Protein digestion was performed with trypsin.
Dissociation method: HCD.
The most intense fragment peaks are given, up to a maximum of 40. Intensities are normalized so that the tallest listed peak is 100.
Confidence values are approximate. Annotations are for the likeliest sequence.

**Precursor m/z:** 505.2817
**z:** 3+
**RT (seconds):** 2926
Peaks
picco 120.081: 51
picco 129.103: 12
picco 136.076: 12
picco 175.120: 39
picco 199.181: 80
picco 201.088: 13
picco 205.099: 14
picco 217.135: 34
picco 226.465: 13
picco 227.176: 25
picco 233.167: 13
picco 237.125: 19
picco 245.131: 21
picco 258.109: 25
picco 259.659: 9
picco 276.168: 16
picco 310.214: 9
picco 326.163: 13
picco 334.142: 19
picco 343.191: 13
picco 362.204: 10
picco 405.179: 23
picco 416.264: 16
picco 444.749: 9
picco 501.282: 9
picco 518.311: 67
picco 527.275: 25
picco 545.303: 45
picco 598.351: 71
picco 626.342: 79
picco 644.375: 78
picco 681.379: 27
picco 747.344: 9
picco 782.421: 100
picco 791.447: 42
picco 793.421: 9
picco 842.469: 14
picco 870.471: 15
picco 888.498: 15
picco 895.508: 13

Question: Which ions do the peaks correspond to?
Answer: 175.12 [y1 +R] | 416.26 [y3 +QL] | 545.30 [y4 +E] | 644.38 [y5 +V] | 791.45 [y6 +F] | 888.50 [y7 +P] | 444.75 [y7^2] | 343.19 [b2 +WR] | 527.28 [b4 +PS] | 626.34 [b5 +V] | 362.20 [b6^2 +P] | 870.47 [b7 +F] | 326.16 [b2-NH3] | 598.35 [a5] | 842.47 [a7] | 120.08 [immonium F]

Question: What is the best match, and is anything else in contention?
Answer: WRPSVPFVEQLR
ID confidence: very strong, 99%

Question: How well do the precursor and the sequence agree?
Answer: Error +2.1 ppm vs. calculated m/z 505.2807.